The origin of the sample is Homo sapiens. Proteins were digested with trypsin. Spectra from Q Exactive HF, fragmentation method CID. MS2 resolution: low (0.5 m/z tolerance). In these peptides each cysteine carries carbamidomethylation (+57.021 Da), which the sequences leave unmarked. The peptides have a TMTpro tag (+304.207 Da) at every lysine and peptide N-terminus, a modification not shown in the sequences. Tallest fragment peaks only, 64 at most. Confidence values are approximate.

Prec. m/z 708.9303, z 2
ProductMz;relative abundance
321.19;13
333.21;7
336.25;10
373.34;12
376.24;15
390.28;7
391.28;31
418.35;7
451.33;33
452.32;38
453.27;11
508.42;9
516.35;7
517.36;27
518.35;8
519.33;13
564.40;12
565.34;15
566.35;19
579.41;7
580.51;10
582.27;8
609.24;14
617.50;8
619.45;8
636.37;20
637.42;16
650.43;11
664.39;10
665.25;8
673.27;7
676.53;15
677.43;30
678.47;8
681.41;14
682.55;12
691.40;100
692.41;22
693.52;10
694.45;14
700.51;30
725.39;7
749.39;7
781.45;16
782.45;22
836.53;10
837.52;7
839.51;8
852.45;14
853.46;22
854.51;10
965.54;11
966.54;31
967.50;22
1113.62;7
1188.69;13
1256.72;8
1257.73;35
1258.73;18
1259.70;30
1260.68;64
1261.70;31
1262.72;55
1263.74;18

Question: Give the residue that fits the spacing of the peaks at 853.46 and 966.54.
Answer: The gap comes to 113.08. The residue that fits is leucine or isoleucine (L/I), residue mass 113.08.

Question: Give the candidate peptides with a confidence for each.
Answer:
* FLAGCLK | 0.99

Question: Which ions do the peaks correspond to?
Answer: 451.33 y1, 564.40 y2, 781.45 y4, 391.28 y4^2, 852.45 y5, 965.54 y6, 452.32 b1, 565.34 b2, 636.37 b3, 853.46 b5, 966.54 b6, 619.45 b3-17, 453.27 b1 13C, 854.51 b5 13C, 967.50 b6 13C

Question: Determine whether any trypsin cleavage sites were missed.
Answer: No missed sites.